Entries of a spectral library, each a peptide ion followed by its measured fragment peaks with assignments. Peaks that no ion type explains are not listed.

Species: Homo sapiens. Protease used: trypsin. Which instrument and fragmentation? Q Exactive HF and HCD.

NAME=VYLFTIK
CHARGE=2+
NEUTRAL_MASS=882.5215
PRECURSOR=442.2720
m/z  intensità (%)  assegnazione
72.082  88  V immonium
74.061  4  T immonium
84.082  10  K-NH3 immonium
86.097  100  L/I immonium
120.082  14  F immonium
129.102  10  y1-H2O+
130.087  6  y1-NH3+
136.076  33  Y immonium
147.114  11  y1+
187.144  2  internal-TI-CO
197.130  5  internal-TI-H2O
215.141  5  internal-TI
235.145  23  a2+
260.199  5  y2+
263.141  6  b2+
344.200  4  internal-LFT-H2O
361.246  5  y3+
362.210  6  internal-LFT
621.399  17  y5+
784.475  6  y6+
Certainty: very likely

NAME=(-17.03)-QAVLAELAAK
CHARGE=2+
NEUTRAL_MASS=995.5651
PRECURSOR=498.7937
m/z  intensità (%)  assegnazione
72.082  37  V immonium
84.044  7  a1+
84.082  7  K-NH3 immonium
86.097  100  L/I immonium
101.071  4  Q immonium
102.055  7  E immonium
129.103  10  y1-H2O+
130.086  4  y1-NH3+
147.113  5  y1+
157.134  4  internal-LA-CO
185.129  4  internal-LA
200.141  2  y2-H2O+
201.124  20  y2-NH3+
218.148  4  y2+
254.152  3  a3+
289.191  3  y3+
395.234  3  b4+
402.275  3  y4+
531.305  6  y5+
585.325  5  y6-NH3+
602.355  16  y6+
715.433  6  y7+
Certainty: near certain

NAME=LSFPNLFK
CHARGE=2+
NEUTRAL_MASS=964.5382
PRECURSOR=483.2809
m/z  intensità (%)  assegnazione
70.066  28  P immonium
84.082  6  K-NH3 immonium
86.097  63  L/I immonium
120.081  100  F immonium
129.103  8  y1-H2O+
130.087  4  y1-NH3+
147.114  6  y1+
173.131  8  a2+
183.117  2  b2-H2O+
201.125  6  b2+
212.103  3  internal-PN
217.136  5  internal-FP-CO
245.131  4  internal-FP
261.161  2  y4++
294.179  2  y2+
325.190  4  internal-PNL
407.271  2  y3+
521.317  3  y4+
618.360  9  y5+
765.436  4  y6+
852.463  4  y7+
Certainty: near certain

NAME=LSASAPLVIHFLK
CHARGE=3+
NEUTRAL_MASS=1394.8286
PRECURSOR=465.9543
m/z  intensità (%)  assegnazione
110.072  7  H immonium
120.081  100  F immonium
130.086  7  y1-NH3+
147.115  10  y1+
173.129  28  a2+
183.114  16  b2-H2O+
201.125  19  b2+
407.265  9  y3+
483.812  48  y8++
544.321  16  y4+
657.404  20  y5+
756.480  30  y6+
869.553  14  y7+
966.615  39  y8+
Certainty: near certain

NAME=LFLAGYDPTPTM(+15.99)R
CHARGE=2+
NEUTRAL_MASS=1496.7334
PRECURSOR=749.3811
m/z  intensità (%)  assegnazione
120.082  69  F immonium
136.076  76  Y immonium
175.120  43  y1+
233.167  56  a2+
242.152  11  internal-LAG
261.162  100  b2+
374.249  31  b3+
520.253  27  y4+
654.361  76  y6-CH4SO+
718.362  83  y6+
769.387  14  y7-CH4SO+
833.389  24  y7+
1053.476  31  y9+
1060.519  29  y10-CH4SO+
1124.518  28  y10+
1173.605  10  y11-CH4SO+
Certainty: near certain